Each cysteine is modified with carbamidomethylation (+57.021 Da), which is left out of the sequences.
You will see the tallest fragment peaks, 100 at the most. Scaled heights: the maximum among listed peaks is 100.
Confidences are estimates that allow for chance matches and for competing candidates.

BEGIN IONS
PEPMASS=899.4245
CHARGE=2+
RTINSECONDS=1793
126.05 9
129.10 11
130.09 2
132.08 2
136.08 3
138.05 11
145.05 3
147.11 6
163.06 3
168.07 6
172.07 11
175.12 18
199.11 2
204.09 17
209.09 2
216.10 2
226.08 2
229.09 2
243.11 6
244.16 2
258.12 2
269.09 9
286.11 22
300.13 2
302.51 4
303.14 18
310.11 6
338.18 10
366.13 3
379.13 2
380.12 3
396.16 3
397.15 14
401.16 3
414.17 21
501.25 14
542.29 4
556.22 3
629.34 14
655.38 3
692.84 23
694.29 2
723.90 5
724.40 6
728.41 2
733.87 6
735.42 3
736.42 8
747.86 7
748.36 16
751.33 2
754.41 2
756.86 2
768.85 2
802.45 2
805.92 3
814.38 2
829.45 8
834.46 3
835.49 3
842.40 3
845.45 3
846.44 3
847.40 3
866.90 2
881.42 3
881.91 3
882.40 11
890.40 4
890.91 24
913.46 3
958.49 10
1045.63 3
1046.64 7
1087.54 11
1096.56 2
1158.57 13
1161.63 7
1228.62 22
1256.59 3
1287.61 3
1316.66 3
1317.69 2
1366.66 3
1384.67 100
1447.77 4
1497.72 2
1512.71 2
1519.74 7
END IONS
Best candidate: NGNQPEAEETVKYYR
Confidence: 99%
Mods: none
Monoisotopic mass: 1796.8329 Da
Precursor error: +0.8 ppm
Share of listed intensity explained: 59%
Backbone bonds with an ion: 14 of 14
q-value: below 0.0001
Order not shown by the fragments: none
Peak labels: 175.12: y1, 338.18: y2, 501.25: y3, 629.34: y4, 728.41: y5, 829.45: y6, 958.49: y7, 1087.54: y8, 1158.57: y9, 1287.61: y10, 1384.67: y11, 692.84: y11++, 1512.71: y12, 756.86: y12++, 842.40: y14++, 172.07: b2, 286.11: b3, 414.17: b4, 1366.66: y11-H2O, 747.86: y12-H2O++, 748.36: y12-NH3++, 269.09: b3-NH3, 396.16: b4-H2O, 397.15: b4-NH3, 694.29: b7-NH3, 258.12: a3, 890.40: p-H2O++, 890.91: p-NH3++, 243.11: internal-NQ, 300.13: internal-GNQ, 556.22: internal-PEAEE, 136.08: imm. Y

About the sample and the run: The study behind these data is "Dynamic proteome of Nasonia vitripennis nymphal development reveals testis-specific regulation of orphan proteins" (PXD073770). Species of origin: Nasonia vitripennis. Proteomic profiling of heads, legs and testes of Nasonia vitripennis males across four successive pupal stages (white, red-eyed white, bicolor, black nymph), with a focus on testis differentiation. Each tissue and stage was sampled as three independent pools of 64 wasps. Protein cleavage by trypsin. The spectra were recorded on Q Exactive HF.